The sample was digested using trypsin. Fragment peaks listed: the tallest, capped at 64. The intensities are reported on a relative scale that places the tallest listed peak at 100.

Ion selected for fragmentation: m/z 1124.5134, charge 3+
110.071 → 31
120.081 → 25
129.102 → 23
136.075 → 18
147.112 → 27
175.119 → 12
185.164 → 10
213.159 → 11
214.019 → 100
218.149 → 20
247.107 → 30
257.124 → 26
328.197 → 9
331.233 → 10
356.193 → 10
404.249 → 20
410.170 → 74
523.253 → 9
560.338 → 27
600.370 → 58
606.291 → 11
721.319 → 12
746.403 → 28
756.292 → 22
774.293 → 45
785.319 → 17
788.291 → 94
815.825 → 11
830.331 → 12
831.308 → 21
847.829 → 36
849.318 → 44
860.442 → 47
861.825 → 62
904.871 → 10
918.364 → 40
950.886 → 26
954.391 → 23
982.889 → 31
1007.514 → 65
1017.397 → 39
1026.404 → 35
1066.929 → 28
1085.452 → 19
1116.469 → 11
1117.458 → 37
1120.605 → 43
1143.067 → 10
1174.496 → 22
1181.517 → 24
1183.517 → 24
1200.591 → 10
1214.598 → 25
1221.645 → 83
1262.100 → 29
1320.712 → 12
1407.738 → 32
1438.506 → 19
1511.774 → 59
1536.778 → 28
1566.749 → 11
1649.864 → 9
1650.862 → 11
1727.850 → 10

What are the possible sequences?
M(+15.99)GNEYTHPDDFDHFIESVTLFNGETQLAK
Est. probability: 0.99

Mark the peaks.
Imm-H: 110.07
Imm-F: 120.08
y(1)-H2O: 129.10
Imm-Y: 136.08
y(1): 147.11
y(2): 218.15
y(3): 331.23
y(5): 560.34
y(7): 746.40
b(7)-CH4SO: 785.32
b(13) 2+: 788.29
b(7)-H2O: 831.31
b(7): 849.32
y(8): 860.44
b(14) 2+: 861.83
b(15) 2+: 918.36
b(16) 2+: 982.89
y(9): 1007.51
b(17)-H2O 2+: 1017.40
b(17) 2+: 1026.40
b(18)-H2O 2+: 1066.93
b(19)-H2O 2+: 1117.46
y(10): 1120.61
b(20)-NH3 2+: 1174.50
y(11): 1221.65
y(22) 2+: 1262.10
y(12): 1320.71
y(13): 1407.74
b(12): 1438.51
y(14): 1536.78
y(15): 1649.86
y(15) isotope: 1650.86

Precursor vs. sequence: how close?
m/z (calc) = 1124.5102; error = +2.8 ppm.